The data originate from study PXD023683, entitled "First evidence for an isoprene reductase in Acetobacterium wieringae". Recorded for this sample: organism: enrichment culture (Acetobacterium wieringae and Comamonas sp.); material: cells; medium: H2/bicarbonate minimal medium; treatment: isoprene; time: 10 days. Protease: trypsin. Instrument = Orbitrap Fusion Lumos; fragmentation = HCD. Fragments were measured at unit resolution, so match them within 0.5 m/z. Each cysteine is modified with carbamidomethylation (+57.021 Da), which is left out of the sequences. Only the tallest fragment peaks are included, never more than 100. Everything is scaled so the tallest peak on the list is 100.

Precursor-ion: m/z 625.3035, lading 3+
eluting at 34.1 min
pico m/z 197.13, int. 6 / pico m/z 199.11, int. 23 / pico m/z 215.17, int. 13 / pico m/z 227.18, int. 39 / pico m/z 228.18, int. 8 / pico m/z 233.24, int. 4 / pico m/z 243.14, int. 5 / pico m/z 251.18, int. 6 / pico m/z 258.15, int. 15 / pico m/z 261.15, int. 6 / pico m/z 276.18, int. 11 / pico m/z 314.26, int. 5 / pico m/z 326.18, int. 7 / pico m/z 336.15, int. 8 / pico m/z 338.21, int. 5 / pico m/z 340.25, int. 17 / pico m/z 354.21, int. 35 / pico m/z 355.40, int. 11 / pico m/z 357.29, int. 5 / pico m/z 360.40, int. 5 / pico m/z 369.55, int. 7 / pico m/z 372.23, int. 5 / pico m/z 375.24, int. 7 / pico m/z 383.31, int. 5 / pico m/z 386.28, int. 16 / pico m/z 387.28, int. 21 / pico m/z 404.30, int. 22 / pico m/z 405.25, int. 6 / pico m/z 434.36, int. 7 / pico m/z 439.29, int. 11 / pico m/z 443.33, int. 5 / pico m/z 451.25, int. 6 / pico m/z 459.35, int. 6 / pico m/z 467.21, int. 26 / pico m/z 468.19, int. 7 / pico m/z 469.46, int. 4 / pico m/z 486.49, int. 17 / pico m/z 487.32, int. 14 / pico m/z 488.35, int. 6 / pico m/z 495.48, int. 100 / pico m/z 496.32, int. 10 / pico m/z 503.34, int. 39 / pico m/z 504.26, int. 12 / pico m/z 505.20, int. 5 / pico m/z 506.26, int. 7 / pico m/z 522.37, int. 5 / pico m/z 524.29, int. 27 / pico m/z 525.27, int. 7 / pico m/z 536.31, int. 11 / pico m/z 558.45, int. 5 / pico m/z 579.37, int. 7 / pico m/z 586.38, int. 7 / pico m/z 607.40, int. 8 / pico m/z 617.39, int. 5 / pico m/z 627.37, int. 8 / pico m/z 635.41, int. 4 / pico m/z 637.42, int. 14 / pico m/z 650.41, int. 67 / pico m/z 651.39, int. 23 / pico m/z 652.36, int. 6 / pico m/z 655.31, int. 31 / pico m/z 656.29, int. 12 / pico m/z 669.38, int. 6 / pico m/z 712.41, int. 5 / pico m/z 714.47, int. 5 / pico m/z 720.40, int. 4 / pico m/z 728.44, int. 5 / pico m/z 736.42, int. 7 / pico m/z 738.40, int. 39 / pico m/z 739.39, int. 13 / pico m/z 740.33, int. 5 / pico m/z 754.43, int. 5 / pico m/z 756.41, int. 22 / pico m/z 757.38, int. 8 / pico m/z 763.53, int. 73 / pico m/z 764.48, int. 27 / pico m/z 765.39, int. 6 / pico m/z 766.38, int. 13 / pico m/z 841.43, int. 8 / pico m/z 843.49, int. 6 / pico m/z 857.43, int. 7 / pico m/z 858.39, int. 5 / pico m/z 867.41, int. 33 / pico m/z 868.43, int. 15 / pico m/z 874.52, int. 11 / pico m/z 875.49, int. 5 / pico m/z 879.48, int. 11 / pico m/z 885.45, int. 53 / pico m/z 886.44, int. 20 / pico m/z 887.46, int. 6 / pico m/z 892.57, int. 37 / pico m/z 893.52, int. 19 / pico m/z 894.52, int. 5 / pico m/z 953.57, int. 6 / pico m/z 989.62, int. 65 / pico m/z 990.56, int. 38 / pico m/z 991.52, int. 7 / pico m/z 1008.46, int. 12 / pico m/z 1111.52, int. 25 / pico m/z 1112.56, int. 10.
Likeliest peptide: TDHLGMTEPELFVQEK (confident, 99%)
Mods: none
Precursor neutral mass: 1872.889 Da
Ions assigned: {"y_2": 276.18, "y_3": 404.30, "y_4": 503.34, "y_5": 650.41, "y_6": 763.53, "y_7": 892.57, "y_8": 989.62, "y_8²⁺": 495.48, "b_3": 354.21, "b_4": 467.21, "b_5": 524.29, "b_6": 655.31, "b_7": 756.41, "b_8": 885.45, "b_8²⁺": 443.33, "b_10": 1111.52, "y_2-H2O": 258.15, "y_3-H2O": 386.28, "y_3-NH3": 387.28, "y_7-H2O": 874.52, "y_8-H2O²⁺": 486.49, "b_2-H2O": 199.11, "b_3-H2O": 336.15, "b_5-H2O": 506.26, "b_6-H2O": 637.42, "b_7-H2O": 738.40, "b_8-H2O": 867.41, "a_3": 326.18, "a_4": 439.29, "b_3 M+1": 355.40, "y_3 M+1": 405.25, "b_4 M+1": 468.19, "y_4 M+1": 504.26, "b_5 M+1": 525.27, "y_5 M+1": 651.39, "b_6 M+1": 656.29, "b_7-H2O M+1": 739.39, "b_7 M+1": 757.38, "y_6 M+1": 764.48, "b_8-H2O M+1": 868.43, "b_8 M+1": 886.44, "y_7 M+1": 893.52, "y_8 M+1": 990.56, "b_10 M+1": 1112.56}